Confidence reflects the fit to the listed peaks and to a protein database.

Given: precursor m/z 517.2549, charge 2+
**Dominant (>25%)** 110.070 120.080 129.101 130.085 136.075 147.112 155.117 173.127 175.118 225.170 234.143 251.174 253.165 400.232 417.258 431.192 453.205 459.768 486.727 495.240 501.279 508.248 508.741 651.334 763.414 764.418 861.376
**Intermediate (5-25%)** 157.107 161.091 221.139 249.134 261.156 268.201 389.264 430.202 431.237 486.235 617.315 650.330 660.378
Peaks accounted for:
H immonium 110.07
F immonium 120.08
y1-H2O 129.10
y1-NH3 130.09
y1 147.11
a2 161.09
y3 431.24
p-H2O++ 508.25
p-NH3++ 508.74
y4 617.32
Shortlist:
* TSDIWHFK (prob. 50%)

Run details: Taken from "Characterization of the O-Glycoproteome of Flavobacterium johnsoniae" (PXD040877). The sample was obtained from Flavobacterium johnsoniae UW101. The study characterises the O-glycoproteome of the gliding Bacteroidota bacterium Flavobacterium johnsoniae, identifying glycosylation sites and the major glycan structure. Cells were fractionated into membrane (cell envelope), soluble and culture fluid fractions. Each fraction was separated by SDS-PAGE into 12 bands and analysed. Recorded for this sample: strain: UW101; material: soluble fraction; extract: SDS-PAGE gel bands, trypsin digest. Digested with trypsin. Spectrometer: Orbitrap Fusion Lumos.